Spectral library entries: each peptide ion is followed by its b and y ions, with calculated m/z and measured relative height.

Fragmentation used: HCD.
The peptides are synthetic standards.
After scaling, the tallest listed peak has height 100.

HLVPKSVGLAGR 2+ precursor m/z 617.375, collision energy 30
175.119,3 (y1)
251.150,51 (b2)
350.219,35 (b3)
442.769,8 (y9++)
473.283,2 (y5)
492.303,5 (y10++)
659.383,4 (y7)
787.478,1 (y8)
884.531,100 (y9)
983.600,40 (y10)
1096.684,7 (y11)

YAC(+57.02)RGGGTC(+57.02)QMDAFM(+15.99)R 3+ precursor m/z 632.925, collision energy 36
175.119,41 (y1)
235.108,35 (b2)
322.154,15 (y2)
395.138,4 (b3)
412.179,6 (b8++)
469.223,30 (y3)
540.260,62 (y4)
551.240,21 (b4)
556.224,4 (b10++)
655.287,100 (y5)
665.282,24 (b6)
786.327,60 (y6)
788.310,3 (b14++)
823.352,77 (b8)
914.386,19 (y7)
983.382,39 (b9)
1111.441,24 (b10)

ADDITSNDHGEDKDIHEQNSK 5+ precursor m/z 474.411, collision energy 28
147.113,3 (y1)
187.071,16 (b2)
234.145,1 (y2)
302.098,10 (b3)
348.188,1 (y3)
371.678,6 (y6++)
405.198,2 (y10+++)
428.220,17 (y7++)
448.213,1 (y11+++)
485.733,2 (y8++)
512.906,4 (y13+++)
549.781,5 (y9++)
551.248,3 (y14+++)
589.263,11 (y15+++)
605.289,7 (y5)
618.273,42 (y16+++)
651.956,100 (y17+++)
689.651,10 (y18+++)
700.326,5 (y12++)
742.348,3 (y6)
768.856,4 (y13++)
826.369,2 (y14++)
883.390,2 (y15++)
926.906,1 (y16++)

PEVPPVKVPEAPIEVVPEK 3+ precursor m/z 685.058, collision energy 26
147.113,3 (y1)
227.103,48 (b2)
326.171,41 (b3)
373.208,20 (y3)
423.224,1 (b4)
423.758,9 (b8++)
455.766,21 (y8++)
472.277,5 (y4)
472.284,5 (b9++)
491.284,4 (y9++)
571.345,4 (y5)
572.324,7 (b11++)
604.332,19 (y11++)
619.345,8 (b6)
620.850,2 (b12++)
653.866,4 (y12++)
677.392,2 (b13++)
700.388,8 (y6)
741.914,5 (b14++)
747.440,6 (b7)
791.448,6 (b15++)
813.472,3 (y7)
815.974,7 (y15++)
846.508,9 (b8)
864.501,100 (y16++)
910.524,18 (y8)
914.035,16 (y17++)
978.556,4 (y18++)
981.562,4 (y9)
1110.604,2 (y10)
1143.641,8 (b11)
1207.657,20 (y11)
1306.725,1 (y12)

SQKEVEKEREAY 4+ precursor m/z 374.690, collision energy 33
182.081,100 (y1)
216.098,26 (b2)
253.118,7 (y2)
372.200,8 (b9+++)
398.203,22 (y6++)
427.554,6 (y10+++)
473.235,25 (b4)
512.259,13 (y8++)
538.262,29 (y4)
572.304,8 (b5)
576.780,10 (y9++)
667.305,78 (y5)
795.400,33 (y6)
924.442,20 (y7)
1023.511,6 (y8)